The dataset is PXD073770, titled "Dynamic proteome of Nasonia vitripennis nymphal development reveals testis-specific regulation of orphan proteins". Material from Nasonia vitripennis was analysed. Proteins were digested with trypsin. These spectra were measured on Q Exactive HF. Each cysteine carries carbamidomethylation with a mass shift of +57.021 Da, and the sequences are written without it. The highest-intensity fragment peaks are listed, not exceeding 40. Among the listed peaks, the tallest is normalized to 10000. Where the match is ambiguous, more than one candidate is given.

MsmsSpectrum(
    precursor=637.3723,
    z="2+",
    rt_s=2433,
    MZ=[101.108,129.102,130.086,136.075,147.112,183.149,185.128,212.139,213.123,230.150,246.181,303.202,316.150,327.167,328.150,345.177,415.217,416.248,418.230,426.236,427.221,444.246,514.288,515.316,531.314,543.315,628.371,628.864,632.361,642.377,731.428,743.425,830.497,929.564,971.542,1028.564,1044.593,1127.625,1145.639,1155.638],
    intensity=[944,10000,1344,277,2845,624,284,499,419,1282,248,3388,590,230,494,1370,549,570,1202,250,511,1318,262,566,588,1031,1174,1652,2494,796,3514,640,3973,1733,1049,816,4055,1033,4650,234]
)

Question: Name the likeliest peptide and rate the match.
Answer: KTDVVVTIDGVK (very strong, 99%)

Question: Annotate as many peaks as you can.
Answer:
ion	m/z
y1 +K	147.112
y2 +V	246.181
y3 +G	303.202
y4 +D	418.230
y5 +I	531.314
y6 +T	632.361
y7 +V	731.428
y8 +V	830.497
y9 +V	929.564
y10 +D	1044.593
y11 +T	1145.639
b2 +KT	230.150
b3 +D	345.177
b4 +V	444.246
b5 +V	543.315
b6 +V	642.377
b7 +T	743.425
b9 +ID	971.542
b10 +G	1028.564
b11 +V	1127.625
y1-H2O	129.102
y1-NH3	130.086
y5-NH3	514.288
b2-H2O	212.139
b2-NH3	213.123
b3-H2O	327.167
b3-NH3	328.150
b4-H2O	426.236
b4-NH3	427.221
a1	101.108
a4	416.248
a5	515.316
prec-H2O^2+	628.371
prec-NH3^2+	628.864
internal TDV	316.150
internal TDVV	415.217